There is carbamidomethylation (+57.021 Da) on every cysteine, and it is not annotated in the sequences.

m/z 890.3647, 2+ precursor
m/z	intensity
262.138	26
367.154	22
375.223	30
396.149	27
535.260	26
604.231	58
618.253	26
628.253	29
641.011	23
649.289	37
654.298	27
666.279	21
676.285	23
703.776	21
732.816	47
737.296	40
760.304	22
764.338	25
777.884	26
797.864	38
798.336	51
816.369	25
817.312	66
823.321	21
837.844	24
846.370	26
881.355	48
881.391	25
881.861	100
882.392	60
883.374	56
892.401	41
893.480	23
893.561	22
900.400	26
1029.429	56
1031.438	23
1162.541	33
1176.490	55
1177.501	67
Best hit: ADECKFEHNNCLDK (confident, 99%)
Modified residues: only the fixed ones; Precursor error: -11.4 ppm; Intensity explained: 53%; Cleavages seen: 9 of 13; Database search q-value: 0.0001; Order taken from the database: A1-E3, C4-K5, H8-N9
Fragment matches: 262.138 = y2; 375.223 = y3; 535.260 = y4; 604.231 = b5; 649.289 = y5; 732.816 = y11++; 817.312 = b13++; 881.355 = prec-H2O++; 881.861 = prec-NH3++; 882.392 = y7-H2O; 883.374 = y7-NH3; 900.400 = y7; 1029.429 = y8; 1176.490 = y9; 1177.501 = y9 isotope

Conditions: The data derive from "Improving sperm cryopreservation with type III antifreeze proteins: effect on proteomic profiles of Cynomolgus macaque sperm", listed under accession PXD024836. Conditions of this sample: organism: Macaca fascicularis; material: sperm. Digestion was done with trypsin. Instrument | timsTOF Pro.